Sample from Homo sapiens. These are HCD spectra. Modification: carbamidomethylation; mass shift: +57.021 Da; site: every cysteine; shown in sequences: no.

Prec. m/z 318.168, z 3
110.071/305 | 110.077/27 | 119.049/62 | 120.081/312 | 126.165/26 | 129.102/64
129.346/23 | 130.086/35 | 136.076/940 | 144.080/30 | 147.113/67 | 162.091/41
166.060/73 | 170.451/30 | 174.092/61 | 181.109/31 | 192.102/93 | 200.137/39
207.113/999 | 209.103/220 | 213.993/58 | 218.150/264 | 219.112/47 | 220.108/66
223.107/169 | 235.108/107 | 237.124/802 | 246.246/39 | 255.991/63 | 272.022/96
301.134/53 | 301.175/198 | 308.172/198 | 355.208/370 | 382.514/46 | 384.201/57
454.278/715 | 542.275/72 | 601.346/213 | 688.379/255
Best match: TYSFVHAK
Probability correct: 0.99
Modifications: none | Chemical formula: C45H65N11O12 | Organism: Homo sapiens | Neutral mass: 951.482 Da | Order not shown by the fragments: T1-Y2
Peak annotations: 110.071 = imm H, 120.081 = imm F, 129.102 = y1-H2O, 130.086 = y1-NH3, 136.076 = imm Y, 147.113 = y1, 181.109 = int(HA-CO), 200.137 = y2-H2O, 207.113 = int(SF-CO), 209.103 = int(HA), 218.150 = y2, 235.108 = int(SF), 237.124 = a2, 301.175 = y5 2+, 308.172 = int(VHA), 355.208 = y3, 384.201 = int(FVH), 454.278 = y4, 601.346 = y5, 688.379 = y6